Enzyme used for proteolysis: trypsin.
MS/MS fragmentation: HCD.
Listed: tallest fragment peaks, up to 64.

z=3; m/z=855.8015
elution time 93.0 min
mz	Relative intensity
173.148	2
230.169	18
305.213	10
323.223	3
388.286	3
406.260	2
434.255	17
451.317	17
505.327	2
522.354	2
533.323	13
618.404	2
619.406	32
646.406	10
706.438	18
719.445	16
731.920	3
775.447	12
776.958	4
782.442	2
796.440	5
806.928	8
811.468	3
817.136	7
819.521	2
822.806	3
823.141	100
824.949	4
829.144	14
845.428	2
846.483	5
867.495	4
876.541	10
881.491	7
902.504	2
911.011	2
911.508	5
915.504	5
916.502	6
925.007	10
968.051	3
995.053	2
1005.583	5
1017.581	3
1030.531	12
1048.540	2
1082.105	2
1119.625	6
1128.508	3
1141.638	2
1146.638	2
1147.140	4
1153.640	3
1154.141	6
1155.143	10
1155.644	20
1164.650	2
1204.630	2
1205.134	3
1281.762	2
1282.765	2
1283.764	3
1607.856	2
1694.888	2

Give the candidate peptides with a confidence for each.
(+304.21)-EVIEAS(+79.97)DK(+304.21)EGLSPAK(+304.21) - very high

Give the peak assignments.
cleaved tag 305.213, a1 406.260, b1 434.255, y1 451.317, a2 505.327, y2 522.354, b2 533.323, y3 619.406, b3 646.406, y4 706.438, y8++ 719.445, b8-H3PO4++ 731.920, b4 775.447, y9++ 776.958, b9-H3PO4++ 796.440, y10-H3PO4++ 811.468, y5 819.521, parent-H3PO4+++ 823.141, b10-H3PO4++ 824.949, b9++ 845.428, b5 846.483, y6 876.541, b11-H3PO4++ 881.491, y12-H3PO4++ 911.508, b6-H3PO4 915.504, b12-H3PO4++ 925.007, y13-H3PO4++ 968.051, y7 1005.583, y14-H3PO4++ 1017.581, b7-H3PO4 1030.531, b7 1128.508

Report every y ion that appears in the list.
y1, y2, y3, y4, y5, y6, y7, y8 and y9.

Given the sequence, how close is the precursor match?
Since the calculated m/z is 855.8046, the error works out to -3.6 ppm.

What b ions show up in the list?
b1, b2, b3, b4, b5, b7 and b9.

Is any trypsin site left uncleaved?
1 missed: after K8.